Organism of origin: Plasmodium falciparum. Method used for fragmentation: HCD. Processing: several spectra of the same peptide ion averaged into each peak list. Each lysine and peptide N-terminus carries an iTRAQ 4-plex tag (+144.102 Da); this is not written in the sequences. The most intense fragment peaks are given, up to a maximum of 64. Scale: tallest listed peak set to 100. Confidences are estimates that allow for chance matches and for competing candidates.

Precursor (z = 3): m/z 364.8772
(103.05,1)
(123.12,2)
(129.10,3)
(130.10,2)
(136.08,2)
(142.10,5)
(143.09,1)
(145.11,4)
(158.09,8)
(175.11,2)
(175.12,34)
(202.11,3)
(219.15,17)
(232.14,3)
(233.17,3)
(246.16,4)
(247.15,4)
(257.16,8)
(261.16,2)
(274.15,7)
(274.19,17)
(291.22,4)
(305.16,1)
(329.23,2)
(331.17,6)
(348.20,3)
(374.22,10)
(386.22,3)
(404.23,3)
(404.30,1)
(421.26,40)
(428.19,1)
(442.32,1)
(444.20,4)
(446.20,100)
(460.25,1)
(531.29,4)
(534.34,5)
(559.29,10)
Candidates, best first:
#1 EGDLLFVR 99%
Modifications: only the fixed ones; Molecular formula: C47[13C]3H81N12[15N]O14; Matched intensity: 84%; Bond coverage: 7 of 7; Order taken from the database: none
Fragment ions:
| m/z | ion |
|---|---|
| 145.11 | cleaved tag |
| 158.09 | y1-NH3 |
| 175.12 | y1 |
| 219.15 | int FV-CO |
| 233.17 | int LF-CO |
| 246.16 | a1 |
| 247.15 | int FV |
| 257.16 | y2-NH3 |
| 261.16 | int LF |
| 274.15 | b1 |
| 274.19 | y2 |
| 331.17 | b2 |
| 404.23 | y3-NH3 |
| 421.26 | y3 |
| 428.19 | b3-H2O |
| 446.20 | b3 |
| 531.29 | a4 |
| 534.34 | y4 |
| 559.29 | b4 |